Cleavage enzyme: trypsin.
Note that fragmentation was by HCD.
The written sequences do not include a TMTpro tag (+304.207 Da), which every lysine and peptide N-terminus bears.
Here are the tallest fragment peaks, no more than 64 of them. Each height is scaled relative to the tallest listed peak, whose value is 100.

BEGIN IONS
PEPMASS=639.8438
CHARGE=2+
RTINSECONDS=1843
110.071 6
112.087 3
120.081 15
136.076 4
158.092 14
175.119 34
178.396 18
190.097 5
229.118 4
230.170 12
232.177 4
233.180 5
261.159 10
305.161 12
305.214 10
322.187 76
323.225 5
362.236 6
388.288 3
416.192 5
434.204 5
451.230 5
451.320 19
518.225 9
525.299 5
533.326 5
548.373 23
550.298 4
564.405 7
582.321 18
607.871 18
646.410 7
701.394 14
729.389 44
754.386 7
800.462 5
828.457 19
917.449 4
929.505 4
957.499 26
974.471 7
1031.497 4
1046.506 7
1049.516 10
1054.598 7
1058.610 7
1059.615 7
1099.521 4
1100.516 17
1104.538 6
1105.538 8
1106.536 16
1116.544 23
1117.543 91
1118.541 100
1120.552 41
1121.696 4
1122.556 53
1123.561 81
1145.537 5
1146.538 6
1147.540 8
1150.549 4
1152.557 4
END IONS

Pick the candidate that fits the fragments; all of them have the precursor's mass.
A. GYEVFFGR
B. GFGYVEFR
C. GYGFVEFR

Answer C: GYGFVEFR. The number of matched b and y ions is 5 for A, 9 for B and 12 for C.

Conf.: 99%
Marked peaks:
112.087 → R-NH3 immonium
120.081 → F immonium
136.076 → Y immonium
158.092 → y1-NH3+
175.119 → y1+
305.161 → y2-NH3+
305.214 → tag ion
322.187 → y2+
362.236 → b1+
434.204 → y3-NH3+
451.230 → y3+
525.299 → b2+
550.298 → y4+
582.321 → b3+
701.394 → a4+
729.389 → b4+
754.386 → y6+
800.462 → a5+
828.457 → b5+
917.449 → y7+
929.505 → a6+
957.499 → b6+